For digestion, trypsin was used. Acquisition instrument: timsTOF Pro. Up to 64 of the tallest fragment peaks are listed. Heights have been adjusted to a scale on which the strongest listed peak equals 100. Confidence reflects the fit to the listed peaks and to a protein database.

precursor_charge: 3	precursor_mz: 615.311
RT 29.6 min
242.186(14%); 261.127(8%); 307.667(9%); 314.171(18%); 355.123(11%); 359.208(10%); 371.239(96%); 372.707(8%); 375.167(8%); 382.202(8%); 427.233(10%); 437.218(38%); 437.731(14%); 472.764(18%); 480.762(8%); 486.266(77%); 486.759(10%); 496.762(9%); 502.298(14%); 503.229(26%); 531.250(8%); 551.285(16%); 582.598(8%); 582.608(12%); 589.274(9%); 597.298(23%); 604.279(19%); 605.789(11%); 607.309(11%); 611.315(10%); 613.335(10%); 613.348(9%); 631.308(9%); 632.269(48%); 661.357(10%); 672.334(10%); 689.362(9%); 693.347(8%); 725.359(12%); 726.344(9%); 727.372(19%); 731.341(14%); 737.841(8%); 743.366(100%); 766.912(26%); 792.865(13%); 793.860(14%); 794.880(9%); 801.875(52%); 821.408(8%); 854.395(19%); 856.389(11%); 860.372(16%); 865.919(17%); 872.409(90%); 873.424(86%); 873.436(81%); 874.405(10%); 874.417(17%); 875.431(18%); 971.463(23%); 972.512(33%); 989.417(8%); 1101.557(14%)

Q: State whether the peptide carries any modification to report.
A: No, none to report.

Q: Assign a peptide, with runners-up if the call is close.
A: LKPYNQEVEEQDPVR
Certainty: 99%

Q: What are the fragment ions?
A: 371.239: y3, 486.266: y4, 307.667: y5 2+, 743.366: y6, 872.409: y7, 801.875: y13 2+, 865.919: y14 2+, 242.186: b2, 502.298: b4, 372.707: b6 2+, 873.436: b7, 972.512: b8, 486.759: b8 2+, 1101.557: b9, 551.285: b9 2+, 597.298: y5-NH3, 725.359: y6-H2O, 726.344: y6-NH3, 854.395: y7-H2O, 605.789: y10-H2O 2+, 792.865: y13-H2O 2+, 727.372: b6-NH3, 375.167: int PYN, 632.269: int PYNQE